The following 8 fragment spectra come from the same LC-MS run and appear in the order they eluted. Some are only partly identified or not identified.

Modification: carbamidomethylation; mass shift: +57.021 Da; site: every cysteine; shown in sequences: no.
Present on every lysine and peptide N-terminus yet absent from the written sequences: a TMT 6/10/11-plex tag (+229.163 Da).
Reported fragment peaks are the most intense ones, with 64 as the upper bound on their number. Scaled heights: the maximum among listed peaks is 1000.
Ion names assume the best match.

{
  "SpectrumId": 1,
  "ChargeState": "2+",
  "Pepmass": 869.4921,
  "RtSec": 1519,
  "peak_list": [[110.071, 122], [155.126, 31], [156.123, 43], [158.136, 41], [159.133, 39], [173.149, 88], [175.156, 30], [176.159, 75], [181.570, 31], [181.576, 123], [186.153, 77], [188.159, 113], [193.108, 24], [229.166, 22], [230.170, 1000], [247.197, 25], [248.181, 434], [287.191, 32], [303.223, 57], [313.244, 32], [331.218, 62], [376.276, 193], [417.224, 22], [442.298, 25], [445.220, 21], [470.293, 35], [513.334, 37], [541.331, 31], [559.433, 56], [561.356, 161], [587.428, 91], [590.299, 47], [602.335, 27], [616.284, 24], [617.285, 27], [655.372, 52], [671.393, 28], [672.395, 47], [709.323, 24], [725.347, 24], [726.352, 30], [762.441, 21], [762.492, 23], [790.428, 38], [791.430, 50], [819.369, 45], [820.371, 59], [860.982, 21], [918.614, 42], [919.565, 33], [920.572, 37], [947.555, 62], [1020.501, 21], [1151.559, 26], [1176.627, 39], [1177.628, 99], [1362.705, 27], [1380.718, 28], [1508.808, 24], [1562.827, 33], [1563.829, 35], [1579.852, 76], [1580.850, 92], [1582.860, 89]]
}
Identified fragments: {"230.170": "cleaved tag", "376.276": "y1+", "331.218": "b1+", "820.371": "b6+ 13C", "303.223": "a1+", "590.299": "b4+", "819.369": "b6+", "918.614": "y4+"}
Peptide call: TSGDNDGQKK isolated at M+1 (65%); alternatively none of these (35%)

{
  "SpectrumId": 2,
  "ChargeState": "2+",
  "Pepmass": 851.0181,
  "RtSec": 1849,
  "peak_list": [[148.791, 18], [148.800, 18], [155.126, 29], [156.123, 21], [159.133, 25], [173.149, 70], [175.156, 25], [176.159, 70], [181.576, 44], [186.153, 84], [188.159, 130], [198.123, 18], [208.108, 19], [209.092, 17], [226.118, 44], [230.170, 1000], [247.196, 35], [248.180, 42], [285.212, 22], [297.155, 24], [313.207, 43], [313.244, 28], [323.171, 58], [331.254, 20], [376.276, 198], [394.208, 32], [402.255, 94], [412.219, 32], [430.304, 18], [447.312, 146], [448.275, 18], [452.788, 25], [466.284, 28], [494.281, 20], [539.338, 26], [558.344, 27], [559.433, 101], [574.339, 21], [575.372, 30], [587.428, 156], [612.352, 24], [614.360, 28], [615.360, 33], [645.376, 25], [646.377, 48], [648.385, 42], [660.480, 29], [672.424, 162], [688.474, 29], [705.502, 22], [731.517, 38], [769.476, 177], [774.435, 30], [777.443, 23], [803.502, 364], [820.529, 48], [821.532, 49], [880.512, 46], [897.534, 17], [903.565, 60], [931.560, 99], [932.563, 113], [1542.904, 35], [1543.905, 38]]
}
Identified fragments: {"230.170": "cleaved tag", "803.502": "b3+", "376.276": "y1+", "769.476": "y5+", "672.424": "y4+", "587.428": "b1+", "447.312": "y2+", "932.563": "b4+ 13C", "559.433": "a1+", "931.560": "b4+", "903.565": "a4+", "323.171": "internal QPP", "880.512": "y6-NH3+", "394.208": "internal PPQA", "575.372": "y3+", "688.474": "b2+", "660.480": "a2+", "466.284": "b4++", "558.344": "y3-NH3+", "297.155": "internal PQA", "897.534": "y6+"}
Peptide call: KTDQPPQAK isolated at M+1 (99%)
Share of listed intensity explained: 65% | Cleavages seen: 8 of 8

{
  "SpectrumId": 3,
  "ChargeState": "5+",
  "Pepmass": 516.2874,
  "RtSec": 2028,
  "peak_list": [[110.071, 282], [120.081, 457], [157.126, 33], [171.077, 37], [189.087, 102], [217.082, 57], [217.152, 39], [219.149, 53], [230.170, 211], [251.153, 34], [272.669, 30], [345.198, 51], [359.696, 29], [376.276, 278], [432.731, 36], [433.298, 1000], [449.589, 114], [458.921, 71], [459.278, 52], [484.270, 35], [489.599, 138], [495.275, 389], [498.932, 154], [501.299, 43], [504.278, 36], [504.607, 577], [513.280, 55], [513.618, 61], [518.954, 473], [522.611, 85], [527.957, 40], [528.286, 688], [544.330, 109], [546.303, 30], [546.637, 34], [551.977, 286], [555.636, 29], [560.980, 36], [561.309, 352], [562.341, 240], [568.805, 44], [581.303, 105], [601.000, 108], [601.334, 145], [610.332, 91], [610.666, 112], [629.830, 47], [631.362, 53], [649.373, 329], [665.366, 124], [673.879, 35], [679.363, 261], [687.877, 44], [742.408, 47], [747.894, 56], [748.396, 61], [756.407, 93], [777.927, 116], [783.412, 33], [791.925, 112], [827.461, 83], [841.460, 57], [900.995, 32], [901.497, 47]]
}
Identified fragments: {"433.298": "y2+", "528.286": "b12+++", "504.607": "b11+++", "120.081": "Imm-F", "561.309": "b13+++", "649.373": "y4+", "110.071": "Imm-H", "376.276": "y1+", "679.363": "b10-NH3++", "562.341": "y3+", "230.170": "cleaved tag", "791.925": "b12++", "610.666": "b14+++ 13C", "544.330": "y3-H2O+", "581.303": "b8-NH3++", "189.087": "internal SE-CO", "756.407": "b11++", "610.332": "b14+++", "458.921": "b10+++", "748.396": "b11-NH3++ 13C", "841.460": "b13++", "217.082": "internal SE", "747.894": "b11-NH3++", "631.362": "y4-H2O+", "345.198": "b1+", "629.830": "b9-NH3++", "687.877": "b10++", "501.299": "b2+", "217.152": "y2++", "432.731": "b5++", "484.270": "b2-NH3+", "251.153": "b2++", "783.412": "b12-NH3++", "272.669": "y3-H2O++", "359.696": "b4-NH3++"}
Peptide call: DRPHEGTRPVHAVFVSEGK isolated at M+1 (99%)
Share of listed intensity explained: 68% | Cleavages seen: 12 of 18

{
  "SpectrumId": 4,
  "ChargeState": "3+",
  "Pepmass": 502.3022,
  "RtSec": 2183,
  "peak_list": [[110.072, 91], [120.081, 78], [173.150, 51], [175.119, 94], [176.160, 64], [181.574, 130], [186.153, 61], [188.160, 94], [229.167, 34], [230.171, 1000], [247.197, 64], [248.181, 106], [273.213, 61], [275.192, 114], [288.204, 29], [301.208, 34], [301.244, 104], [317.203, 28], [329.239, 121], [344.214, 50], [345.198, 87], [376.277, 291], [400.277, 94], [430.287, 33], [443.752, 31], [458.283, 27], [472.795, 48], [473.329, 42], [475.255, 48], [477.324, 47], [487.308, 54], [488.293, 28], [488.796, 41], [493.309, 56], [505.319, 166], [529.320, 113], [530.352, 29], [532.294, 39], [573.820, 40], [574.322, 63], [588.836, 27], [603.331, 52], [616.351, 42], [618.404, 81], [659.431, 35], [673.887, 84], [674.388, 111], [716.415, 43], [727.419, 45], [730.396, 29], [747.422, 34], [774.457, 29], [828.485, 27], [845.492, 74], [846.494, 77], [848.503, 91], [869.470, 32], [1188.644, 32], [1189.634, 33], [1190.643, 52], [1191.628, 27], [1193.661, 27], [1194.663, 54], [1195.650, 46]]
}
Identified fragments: {"230.171": "cleaved tag", "376.277": "y1+", "505.319": "y2+", "329.239": "b1+", "529.320": "b3+", "301.244": "a1+", "400.277": "b2+", "618.404": "y3+", "487.308": "y2-H2O+", "616.351": "b4+", "488.796": "y6++ 13C", "869.470": "b6-NH3+", "443.752": "b6++", "730.396": "b5+", "488.293": "y6++"}
Peptide call: VAESNRLEK isolated at M+1 (99%)
Share of listed intensity explained: 45% | Cleavages seen: 8 of 8

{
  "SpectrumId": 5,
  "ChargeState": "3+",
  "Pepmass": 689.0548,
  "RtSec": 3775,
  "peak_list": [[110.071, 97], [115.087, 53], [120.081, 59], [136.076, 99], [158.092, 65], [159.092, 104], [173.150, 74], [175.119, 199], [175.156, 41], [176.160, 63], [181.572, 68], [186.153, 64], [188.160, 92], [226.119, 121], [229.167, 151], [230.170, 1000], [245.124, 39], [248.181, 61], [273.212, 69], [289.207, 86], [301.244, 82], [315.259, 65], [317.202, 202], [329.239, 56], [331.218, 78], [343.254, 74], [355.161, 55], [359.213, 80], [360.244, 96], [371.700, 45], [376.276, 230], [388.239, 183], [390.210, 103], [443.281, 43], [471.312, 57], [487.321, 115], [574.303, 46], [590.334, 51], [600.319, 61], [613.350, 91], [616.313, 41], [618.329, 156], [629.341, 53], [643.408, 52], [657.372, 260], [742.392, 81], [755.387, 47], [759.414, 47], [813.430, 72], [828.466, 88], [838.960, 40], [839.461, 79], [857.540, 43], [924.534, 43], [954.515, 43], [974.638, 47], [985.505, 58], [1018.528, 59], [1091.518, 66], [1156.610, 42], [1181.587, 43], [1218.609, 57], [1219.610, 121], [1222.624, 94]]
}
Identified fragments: {"230.170": "cleaved tag", "376.276": "y1+", "317.202": "b1+", "388.239": "b2+", "487.321": "y6++", "136.076": "Imm-Y", "360.244": "a2+", "613.350": "b4+", "289.207": "a1+", "742.392": "b5+", "839.461": "y12++ 13C", "813.430": "b6+", "1091.518": "b8+", "355.161": "internal PQE", "643.408": "y3-NH3+", "857.540": "y5-NH3+", "838.960": "y12++"}
Peptide call: SAPQEAYDVTLQRK isolated at M+1 (99%)
Share of listed intensity explained: 42% | Cleavages seen: 7 of 13

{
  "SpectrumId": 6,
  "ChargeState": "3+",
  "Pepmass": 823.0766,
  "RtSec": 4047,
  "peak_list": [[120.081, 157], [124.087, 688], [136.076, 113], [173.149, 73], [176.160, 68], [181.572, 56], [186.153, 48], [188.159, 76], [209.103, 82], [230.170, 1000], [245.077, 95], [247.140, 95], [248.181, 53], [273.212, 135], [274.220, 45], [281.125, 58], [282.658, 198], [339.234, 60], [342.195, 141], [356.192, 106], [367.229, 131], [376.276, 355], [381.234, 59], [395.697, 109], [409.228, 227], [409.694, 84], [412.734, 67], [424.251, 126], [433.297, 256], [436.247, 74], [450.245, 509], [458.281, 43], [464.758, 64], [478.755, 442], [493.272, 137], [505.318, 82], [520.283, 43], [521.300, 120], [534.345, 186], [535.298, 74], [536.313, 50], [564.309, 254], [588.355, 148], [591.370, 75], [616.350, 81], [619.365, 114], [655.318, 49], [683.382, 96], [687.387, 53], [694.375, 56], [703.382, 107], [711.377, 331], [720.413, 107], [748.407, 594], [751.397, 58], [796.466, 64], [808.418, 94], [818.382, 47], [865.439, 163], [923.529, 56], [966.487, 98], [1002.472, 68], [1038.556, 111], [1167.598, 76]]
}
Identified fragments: no ion series assigned
Peptide call: no reliable match

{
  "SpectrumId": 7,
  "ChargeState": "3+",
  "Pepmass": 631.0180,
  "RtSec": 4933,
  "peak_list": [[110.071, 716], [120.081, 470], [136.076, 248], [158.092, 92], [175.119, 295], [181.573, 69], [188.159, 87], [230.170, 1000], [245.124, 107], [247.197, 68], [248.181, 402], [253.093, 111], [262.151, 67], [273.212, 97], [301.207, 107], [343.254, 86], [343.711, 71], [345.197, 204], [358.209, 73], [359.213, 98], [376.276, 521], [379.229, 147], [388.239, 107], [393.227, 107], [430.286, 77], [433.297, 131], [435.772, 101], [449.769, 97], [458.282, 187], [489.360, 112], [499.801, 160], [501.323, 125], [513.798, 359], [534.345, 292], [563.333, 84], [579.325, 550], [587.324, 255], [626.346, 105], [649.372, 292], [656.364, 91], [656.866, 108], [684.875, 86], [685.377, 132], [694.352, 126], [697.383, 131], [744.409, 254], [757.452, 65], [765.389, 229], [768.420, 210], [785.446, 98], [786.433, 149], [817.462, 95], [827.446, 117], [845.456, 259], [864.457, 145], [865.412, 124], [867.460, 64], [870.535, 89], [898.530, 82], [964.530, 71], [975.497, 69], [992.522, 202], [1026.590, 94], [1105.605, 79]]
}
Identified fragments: {"230.170": "cleaved tag", "579.325": "y5+", "120.081": "Imm-F", "513.798": "b7++", "175.119": "y1+", "765.389": "y7+", "768.420": "b5-NH3+", "992.522": "y9+", "864.457": "y8+", "685.377": "b11++ 13C", "697.383": "b4-NH3+", "694.352": "y6+", "656.866": "b10++ 13C", "245.124": "y2-NH3+", "393.227": "b5++", "626.346": "b3-NH3+", "359.213": "b1+", "785.446": "b5+", "449.769": "b6++", "1026.590": "b7+", "158.092": "y1-NH3+", "656.364": "b10++", "870.535": "a6+", "684.875": "b11++", "563.333": "b8++", "898.530": "b6+", "1105.605": "y10+", "358.209": "y3-NH3+", "975.497": "y9-NH3+", "262.151": "y2+", "757.452": "a5+"}
Peptide call: ERQAALQVADGFISR isolated at M+1 (99%)
Share of listed intensity explained: 48% | Cleavages seen: 10 of 14

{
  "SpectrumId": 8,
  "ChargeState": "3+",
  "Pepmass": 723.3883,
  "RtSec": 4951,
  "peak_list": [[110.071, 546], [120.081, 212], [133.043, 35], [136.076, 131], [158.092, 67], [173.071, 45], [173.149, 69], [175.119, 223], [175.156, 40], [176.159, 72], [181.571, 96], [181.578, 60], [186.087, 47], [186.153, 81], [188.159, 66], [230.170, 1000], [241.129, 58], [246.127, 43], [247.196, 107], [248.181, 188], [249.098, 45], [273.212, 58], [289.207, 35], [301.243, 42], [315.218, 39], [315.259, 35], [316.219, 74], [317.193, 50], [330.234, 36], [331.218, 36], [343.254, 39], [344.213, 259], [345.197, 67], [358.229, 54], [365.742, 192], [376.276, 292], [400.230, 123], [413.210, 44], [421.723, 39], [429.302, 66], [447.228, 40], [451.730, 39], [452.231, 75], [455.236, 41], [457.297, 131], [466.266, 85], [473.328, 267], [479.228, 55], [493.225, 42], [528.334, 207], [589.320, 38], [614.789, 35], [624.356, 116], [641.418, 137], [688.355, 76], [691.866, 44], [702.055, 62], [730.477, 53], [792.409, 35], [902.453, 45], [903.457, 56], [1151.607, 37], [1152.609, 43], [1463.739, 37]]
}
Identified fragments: {"230.170": "cleaved tag", "376.276": "y1+", "473.328": "y2+", "344.213": "b1+", "120.081": "Imm-F", "528.334": "b3+", "365.742": "y4++", "641.418": "b4+", "457.297": "b2+", "316.219": "a1+", "429.302": "a2+", "730.477": "y4+", "315.218": "y3++"}
Peptide call: NLALFEEEM(ox)DTRPK isolated at M+1 (99%)
Share of listed intensity explained: 44% | Cleavages seen: 8 of 13

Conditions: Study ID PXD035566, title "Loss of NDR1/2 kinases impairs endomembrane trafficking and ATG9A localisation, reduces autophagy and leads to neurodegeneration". Taxonomy: Mus musculus. Conditions of this sample: strain: C57BL/6J background; material: hippocampus; time: postnatal day 20; extract: total proteome (phospho-enrichment flow-through), high-pH reversed-phase fraction; tmt mix: 5 control and 5 Ndr1/2 double knockout hippocampi; fraction: high-pH fraction 4. Peptides were generated by digestion with trypsin. Acquisition details: instrument Orbitrap Eclipse, fragmentation HCD.